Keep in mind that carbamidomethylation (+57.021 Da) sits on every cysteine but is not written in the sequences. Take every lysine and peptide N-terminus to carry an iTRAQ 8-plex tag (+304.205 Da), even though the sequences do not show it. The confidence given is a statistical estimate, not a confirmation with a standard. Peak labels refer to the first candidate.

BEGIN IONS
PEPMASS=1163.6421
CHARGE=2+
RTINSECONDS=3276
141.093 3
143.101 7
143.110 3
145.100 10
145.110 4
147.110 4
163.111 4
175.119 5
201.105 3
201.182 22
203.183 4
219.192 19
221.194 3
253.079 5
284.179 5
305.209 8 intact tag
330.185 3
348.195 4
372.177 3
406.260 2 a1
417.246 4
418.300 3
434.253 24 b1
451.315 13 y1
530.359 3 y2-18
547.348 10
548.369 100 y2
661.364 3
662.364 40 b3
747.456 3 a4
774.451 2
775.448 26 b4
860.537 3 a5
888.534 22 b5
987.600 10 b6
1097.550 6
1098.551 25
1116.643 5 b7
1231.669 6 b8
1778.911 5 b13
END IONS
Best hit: ELDLIVEDTMTVDPK (99%)
Modified residues: only the fixed ones | Elemental formula: C88[13C]14H172N22[15N]2O34S | Theoretical neutral mass: 2325.2599 Da | Mass error: +4.2 ppm | Cleavages seen: 9 of 14 | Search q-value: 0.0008 | Observed mass: 2325.270 Da | Residues the ladder does not order: L2-D3, T9-D13

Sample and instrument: The sample material stems from Penaeus vannamei. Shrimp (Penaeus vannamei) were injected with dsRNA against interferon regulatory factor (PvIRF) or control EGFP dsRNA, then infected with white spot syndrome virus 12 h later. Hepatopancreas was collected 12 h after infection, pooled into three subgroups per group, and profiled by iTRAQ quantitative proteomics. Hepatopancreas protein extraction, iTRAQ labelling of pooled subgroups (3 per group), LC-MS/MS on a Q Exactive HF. Sample conditions: material: hepatopancreas; treatment: white spot syndrome virus infection; time: 12 h post infection. Peptides were produced with trypsin as the protease. MS used: Q Exactive HF.